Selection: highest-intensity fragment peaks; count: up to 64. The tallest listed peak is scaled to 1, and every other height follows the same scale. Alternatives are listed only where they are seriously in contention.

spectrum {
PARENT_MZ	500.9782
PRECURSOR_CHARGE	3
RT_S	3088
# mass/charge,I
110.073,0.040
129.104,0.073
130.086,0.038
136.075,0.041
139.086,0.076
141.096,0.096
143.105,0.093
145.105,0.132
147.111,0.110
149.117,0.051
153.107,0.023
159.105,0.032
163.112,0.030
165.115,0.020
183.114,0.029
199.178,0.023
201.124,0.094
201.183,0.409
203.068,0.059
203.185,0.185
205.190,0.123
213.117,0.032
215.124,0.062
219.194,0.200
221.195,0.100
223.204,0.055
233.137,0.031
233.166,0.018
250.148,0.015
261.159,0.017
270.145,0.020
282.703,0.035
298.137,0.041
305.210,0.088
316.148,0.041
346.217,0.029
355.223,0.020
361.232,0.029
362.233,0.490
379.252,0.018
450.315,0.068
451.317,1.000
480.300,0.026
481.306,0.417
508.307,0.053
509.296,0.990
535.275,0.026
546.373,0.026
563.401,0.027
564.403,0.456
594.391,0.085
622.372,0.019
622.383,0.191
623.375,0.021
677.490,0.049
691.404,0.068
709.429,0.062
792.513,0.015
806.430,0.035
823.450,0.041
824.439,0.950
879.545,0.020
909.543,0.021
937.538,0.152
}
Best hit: (+304.21)-GFLSDLLK(+304.21)
Confidence: secure
Mods: an iTRAQ 8-plex tag on the N-terminus and an iTRAQ 8-plex tag on K8
Chemical formula: C56[13C]14H117N15[15N]2O18
Intensity explained: 68%
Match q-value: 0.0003
From protein: Calretinin (CALB2, P22676)
Position in protein: 134-141
Neutral mass: 1499.913 Da
Annotated peaks:
mz,ion
451.32,y1
564.40,y2
282.70,y2++
677.49,y3
792.51,y4
879.55,y5
362.23,b1
509.30,b2
622.38,b3
709.43,b4
824.44,b5
937.54,b6
691.40,b4-H2O
806.43,b5-H2O
481.31,a2
594.39,a3
183.11,internal-LS-H2O
201.12,internal-LS
203.07,internal-SD
233.17,internal-FL-CO
261.16,internal-FL
298.14,internal-LSD-H2O
316.15,internal-LSD
305.21,whole tag

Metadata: Sample: Homo sapiens. The proteins had been digested by trypsin. Instrument of acquisition: TripleTOF 5600.